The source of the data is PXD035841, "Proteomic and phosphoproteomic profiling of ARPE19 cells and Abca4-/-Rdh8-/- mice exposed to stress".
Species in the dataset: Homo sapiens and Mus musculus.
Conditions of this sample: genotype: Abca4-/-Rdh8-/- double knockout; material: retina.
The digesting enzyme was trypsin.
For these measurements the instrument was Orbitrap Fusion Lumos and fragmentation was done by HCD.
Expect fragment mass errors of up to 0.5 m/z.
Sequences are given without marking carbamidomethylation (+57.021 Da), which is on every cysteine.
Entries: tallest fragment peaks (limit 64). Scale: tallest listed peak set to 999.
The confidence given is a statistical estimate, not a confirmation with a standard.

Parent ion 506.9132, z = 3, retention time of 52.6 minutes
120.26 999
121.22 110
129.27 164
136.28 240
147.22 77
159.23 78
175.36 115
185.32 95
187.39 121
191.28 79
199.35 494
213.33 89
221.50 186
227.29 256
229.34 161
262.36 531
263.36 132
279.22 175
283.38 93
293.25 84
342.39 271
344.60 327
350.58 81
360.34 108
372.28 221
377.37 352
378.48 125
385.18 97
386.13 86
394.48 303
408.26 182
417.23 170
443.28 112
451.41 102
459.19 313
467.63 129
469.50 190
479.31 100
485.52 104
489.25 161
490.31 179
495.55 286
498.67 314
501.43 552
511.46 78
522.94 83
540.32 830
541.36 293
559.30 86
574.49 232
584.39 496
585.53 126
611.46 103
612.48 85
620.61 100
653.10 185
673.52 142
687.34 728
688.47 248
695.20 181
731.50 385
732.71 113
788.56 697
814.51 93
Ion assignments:
- y1 +R, 175.36
- y2 +S, 262.36
- y3 +D, 377.37
- y4 +Y, 540.32
- y5 +F, 687.34
- y6 +T, 788.56
- y9(2+) +PDF, 574.49
- b4, 372.28
- b5 +P, 469.50
- b6 +D, 584.39
- b7 +F, 731.50
- b9(2+) +TF, 490.31
- b5-H2O, 451.41
- F immonium, 120.26
- Y immonium, 136.28
- y3 M+1, 378.48
- y4 M+1, 541.36
- b6 M+1, 585.53
- y5 M+1, 688.47
Best hit: KGSVPDFTFYDSR, confident
Elemental formula: C69H99N17O22
Precursor mass error: +1.8 ppm
Explained intensity: 49%
Neutral mass: 1517.718 Da
Residues the ladder does not order: K1-V4